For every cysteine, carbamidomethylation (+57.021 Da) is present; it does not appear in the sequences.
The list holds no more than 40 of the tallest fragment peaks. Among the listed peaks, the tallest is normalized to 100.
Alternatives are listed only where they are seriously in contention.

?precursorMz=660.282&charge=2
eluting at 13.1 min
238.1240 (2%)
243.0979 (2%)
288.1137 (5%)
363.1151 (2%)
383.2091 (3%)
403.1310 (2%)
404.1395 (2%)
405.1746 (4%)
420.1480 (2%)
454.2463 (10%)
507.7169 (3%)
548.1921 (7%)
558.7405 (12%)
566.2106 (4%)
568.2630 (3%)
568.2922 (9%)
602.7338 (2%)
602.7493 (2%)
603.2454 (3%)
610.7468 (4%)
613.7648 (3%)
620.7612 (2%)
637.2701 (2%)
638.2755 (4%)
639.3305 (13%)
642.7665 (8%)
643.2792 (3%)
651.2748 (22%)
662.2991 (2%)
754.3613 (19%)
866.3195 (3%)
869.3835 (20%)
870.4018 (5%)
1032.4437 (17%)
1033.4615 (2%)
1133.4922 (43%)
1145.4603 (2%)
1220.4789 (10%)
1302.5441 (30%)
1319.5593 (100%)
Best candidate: GETYDDANAHAR
Probability: 99%
Also possible: nothing close
Mods: none | Chemical formula: C53H78N18O22 | Calculated monoisotopic mass: 1318.5538 Da | Share of listed intensity explained: 75% | Bonds covered: 9 of 11 | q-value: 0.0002 | Species: Caulobacter vibrioides | Specificity: one end was not made by the enzyme | Order not shown by the fragments: G1-E2, H10-A11
Ions assigned:
238.1240 (2%) <?>
243.0979 (2%) <?>
288.1137 (5%) <b3>
363.1151 (2%) <?>
383.2091 (3%) <y3>
403.1310 (2%) <?>
404.1395 (2%) <?>
405.1746 (4%) <?>
420.1480 (2%) <?>
454.2463 (10%) <y4>
507.7169 (3%) <y9-H2O++>
548.1921 (7%) <b5-H2O>
558.7405 (12%) <y10-NH3++>
566.2106 (4%) <b5>
568.2630 (3%) <?>
568.2922 (9%) <y5>
602.7338 (2%) <?>
602.7493 (2%) <?>
603.2454 (3%) <?>
610.7468 (4%) <?>
613.7648 (3%) <?>
620.7612 (2%) <?>
637.2701 (2%) <?>
638.2755 (4%) <?>
639.3305 (13%) <y6>
642.7665 (8%) <?>
643.2792 (3%) <?>
651.2748 (22%) <precursor-H2O++>
662.2991 (2%) <?>
754.3613 (19%) <y7>
866.3195 (3%) <b8>
869.3835 (20%) <y8>
870.4018 (5%) <?>
1032.4437 (17%) <y9>
1033.4615 (2%) <?>
1133.4922 (43%) <y10>
1145.4603 (2%) <b11>
1220.4789 (10%) <?>
1302.5441 (30%) <?>
1319.5593 (100%) <precursor>

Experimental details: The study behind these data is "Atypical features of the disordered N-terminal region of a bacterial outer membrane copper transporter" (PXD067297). Origin (species): Caulobacter vibrioides NA1000. The sample: strain: NA1000; medium: PYE. Peptides were produced with trypsin as the protease. The instrument in this experiment was timsTOF Pro.